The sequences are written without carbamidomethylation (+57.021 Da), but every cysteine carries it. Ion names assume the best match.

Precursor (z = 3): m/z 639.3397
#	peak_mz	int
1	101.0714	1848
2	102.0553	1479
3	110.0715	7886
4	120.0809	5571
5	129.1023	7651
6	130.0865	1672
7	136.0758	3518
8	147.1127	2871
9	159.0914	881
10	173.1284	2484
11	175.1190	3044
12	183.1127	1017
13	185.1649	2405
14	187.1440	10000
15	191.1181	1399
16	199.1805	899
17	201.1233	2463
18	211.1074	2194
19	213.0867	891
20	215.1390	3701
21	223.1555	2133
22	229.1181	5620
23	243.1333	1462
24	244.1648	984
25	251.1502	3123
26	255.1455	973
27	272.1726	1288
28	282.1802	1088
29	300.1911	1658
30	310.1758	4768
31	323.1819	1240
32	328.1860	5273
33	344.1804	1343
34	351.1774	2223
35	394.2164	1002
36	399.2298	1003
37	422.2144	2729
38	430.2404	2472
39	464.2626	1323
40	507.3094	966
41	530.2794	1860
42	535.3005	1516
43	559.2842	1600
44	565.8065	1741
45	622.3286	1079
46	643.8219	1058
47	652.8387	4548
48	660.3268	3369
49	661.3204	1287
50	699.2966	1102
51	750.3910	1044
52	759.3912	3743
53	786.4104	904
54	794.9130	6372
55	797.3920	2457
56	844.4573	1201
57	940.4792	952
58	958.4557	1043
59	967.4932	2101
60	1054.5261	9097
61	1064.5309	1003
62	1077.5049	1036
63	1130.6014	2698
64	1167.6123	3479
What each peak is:
y1+ +R 175.1190
y2+ +P 272.1726
y4+ +SA 430.2404
y5+ +E 559.2842
y6+ +T 660.3268
y7+ +H 797.3920
y9+ +GL 967.4932
y10+ +S 1054.5261
y11+ +I 1167.6123
y12++ +H 652.8387
y15++ +GGV 759.3912
y16++ +A 794.9130
y16+++ 530.2794
b2+ +[Formyl]-VT 229.1181
b3+ +V 328.1860
y2-NH3+ 255.1455
y15-H2O++ 750.3910
b2-H2O+ 211.1074
b3-H2O+ 310.1758
a2+ 201.1233
a3+ 300.1911
internal-HI-CO 223.1555
internal-HI 251.1502
internal-GGVH 351.1774
immonium E 102.0553
immonium H 110.0715
ID: [Formyl]-VTVAGGVHISGLHTESAPR (prob. 85%)
Modified residues: formylation on the N-terminus
Molecular formula: C82H134N26O27
Error: +3.2 ppm
Matched intensity: 53%
Bonds covered: 13 of 18
Organism: Homo sapiens

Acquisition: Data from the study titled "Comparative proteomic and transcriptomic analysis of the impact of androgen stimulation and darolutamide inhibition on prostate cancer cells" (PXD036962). Organism(s): Homo sapiens. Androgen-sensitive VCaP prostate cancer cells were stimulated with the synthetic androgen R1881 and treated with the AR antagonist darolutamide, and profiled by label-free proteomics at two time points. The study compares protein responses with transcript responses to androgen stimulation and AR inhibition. The sample: strain: VCaP; material: prostate cancer cell line. The protease used was trypsin. Acquired on Q Exactive Plus with HCD.